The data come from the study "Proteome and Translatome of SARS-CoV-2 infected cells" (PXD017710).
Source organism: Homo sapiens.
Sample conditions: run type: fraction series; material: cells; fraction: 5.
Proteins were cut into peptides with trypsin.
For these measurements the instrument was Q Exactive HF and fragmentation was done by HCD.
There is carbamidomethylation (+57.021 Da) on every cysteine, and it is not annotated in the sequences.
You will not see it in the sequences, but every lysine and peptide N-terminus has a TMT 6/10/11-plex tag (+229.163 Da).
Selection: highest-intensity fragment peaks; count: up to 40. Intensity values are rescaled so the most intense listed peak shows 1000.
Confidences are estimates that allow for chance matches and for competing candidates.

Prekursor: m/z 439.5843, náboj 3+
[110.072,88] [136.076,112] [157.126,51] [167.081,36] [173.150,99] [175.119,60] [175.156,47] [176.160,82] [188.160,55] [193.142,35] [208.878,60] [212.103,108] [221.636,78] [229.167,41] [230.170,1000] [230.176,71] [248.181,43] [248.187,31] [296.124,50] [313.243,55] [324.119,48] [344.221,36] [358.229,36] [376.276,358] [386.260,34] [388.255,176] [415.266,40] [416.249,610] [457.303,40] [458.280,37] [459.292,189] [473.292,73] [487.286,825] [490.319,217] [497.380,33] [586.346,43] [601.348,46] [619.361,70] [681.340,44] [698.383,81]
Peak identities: [(376.276, "y1 +K"), (490.319, "y2 +N"), (619.361, "y3 +E"), (416.249, "b1 +W"), (487.286, "b2 +A"), (698.383, "b4 +PN"), (473.292, "y2-NH3"), (601.348, "y3-H2O"), (388.255, "a1"), (459.292, "a2"), (212.103, "internal PN"), (230.170, "whole tag")]
Match: WAPNENK
Certainty: 0.99
Next best: none
Modified residues: only the fixed ones
Theoretical neutral mass: 1315.7290 Da
Matched intensity: 72%
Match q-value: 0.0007
Protein: Actin-related protein 2/3 complex subunit 1B (ARPC1B, O15143)
Organism: Homo sapiens
Order taken from the database: P3-N4